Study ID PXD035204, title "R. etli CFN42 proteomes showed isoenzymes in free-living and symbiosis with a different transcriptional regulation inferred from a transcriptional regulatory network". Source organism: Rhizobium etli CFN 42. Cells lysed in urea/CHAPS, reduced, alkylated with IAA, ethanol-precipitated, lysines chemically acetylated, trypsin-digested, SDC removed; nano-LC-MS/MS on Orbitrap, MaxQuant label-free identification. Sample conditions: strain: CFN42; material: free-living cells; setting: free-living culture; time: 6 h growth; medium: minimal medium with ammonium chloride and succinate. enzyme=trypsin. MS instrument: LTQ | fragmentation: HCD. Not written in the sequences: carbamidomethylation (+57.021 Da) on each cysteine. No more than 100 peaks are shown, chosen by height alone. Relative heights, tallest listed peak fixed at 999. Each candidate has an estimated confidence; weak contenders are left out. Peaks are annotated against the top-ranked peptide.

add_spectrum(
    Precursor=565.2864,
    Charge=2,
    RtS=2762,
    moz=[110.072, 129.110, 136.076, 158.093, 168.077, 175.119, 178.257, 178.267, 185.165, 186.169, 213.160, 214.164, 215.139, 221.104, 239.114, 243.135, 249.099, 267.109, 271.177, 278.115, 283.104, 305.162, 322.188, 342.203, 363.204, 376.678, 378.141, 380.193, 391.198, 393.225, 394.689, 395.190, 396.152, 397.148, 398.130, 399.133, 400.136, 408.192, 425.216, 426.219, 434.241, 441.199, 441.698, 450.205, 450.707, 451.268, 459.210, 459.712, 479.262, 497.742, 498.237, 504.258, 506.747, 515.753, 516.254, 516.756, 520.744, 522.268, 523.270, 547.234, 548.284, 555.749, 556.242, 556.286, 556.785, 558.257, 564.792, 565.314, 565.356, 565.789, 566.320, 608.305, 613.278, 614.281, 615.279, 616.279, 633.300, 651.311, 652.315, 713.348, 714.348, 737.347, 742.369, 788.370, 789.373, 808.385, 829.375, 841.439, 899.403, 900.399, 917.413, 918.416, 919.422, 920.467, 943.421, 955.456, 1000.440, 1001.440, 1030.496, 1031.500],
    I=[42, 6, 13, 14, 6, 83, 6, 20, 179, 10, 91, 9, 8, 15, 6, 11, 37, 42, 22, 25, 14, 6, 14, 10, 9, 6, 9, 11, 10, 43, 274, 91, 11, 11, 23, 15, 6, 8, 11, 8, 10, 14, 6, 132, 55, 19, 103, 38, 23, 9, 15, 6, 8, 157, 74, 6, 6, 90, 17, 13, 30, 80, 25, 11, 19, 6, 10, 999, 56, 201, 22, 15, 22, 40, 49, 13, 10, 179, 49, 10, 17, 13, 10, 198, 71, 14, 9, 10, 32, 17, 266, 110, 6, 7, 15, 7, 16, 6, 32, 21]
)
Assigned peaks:
m/z 175.119: y1
m/z 322.188: y2
m/z 393.225: y3
m/z 522.268: y4
m/z 651.311: y5
m/z 788.370: y6
m/z 394.689: y6^2+
m/z 917.413: y7
m/z 459.210: y7^2+
m/z 1030.496: y8
m/z 515.753: y8^2+
m/z 213.160: b2
m/z 342.203: b3
m/z 479.262: b4
m/z 608.305: b5
m/z 737.347: b6
m/z 808.385: b7
m/z 955.456: b8
m/z 158.093: y1-17
m/z 305.162: y2-17
m/z 504.258: y4-18
m/z 633.300: y5-18
m/z 899.403: y7-18
m/z 450.205: y7-18^2+
m/z 506.747: y8-18^2+
m/z 185.165: a2
m/z 451.268: a4
m/z 556.286: parent-18^2+
m/z 215.139: LE-28 internal
m/z 239.114: EH-28 internal
m/z 243.135: LE internal
m/z 249.099: EH-18 internal
m/z 267.109: EH internal
m/z 378.141: EHE-18 internal
m/z 380.193: LEH internal
m/z 396.152: EHE internal
m/z 110.072: imm(H)
m/z 186.169: a2 isotope
m/z 214.164: b2 isotope
m/z 395.190: y6^2+ isotope
m/z 450.707: y7-18^2+ isotope
m/z 459.712: y7^2+ isotope
m/z 516.254: y8^2+ isotope
m/z 516.756: y8^2+ 2nd isotope
m/z 523.270: y4 isotope
m/z 652.315: y5 isotope
m/z 789.373: y6 isotope
m/z 900.399: y7-18 isotope
m/z 918.416: y7 isotope
m/z 919.422: y7 2nd isotope
m/z 1031.500: y8 isotope
ID: VLEHEEAFR, probability 99%
Modifications: none | Monoisotopic mass: 1128.5564 Da | Precursor mass error: +1.7 ppm | Explained intensity: 58% | Protein match: D-alanyl-D-alanine carboxypeptidase protein (dacF2, Q2K3K6) | Location: 30-38 | Precursor neutral mass: 1128.558 Da | Stretches of unproven order: none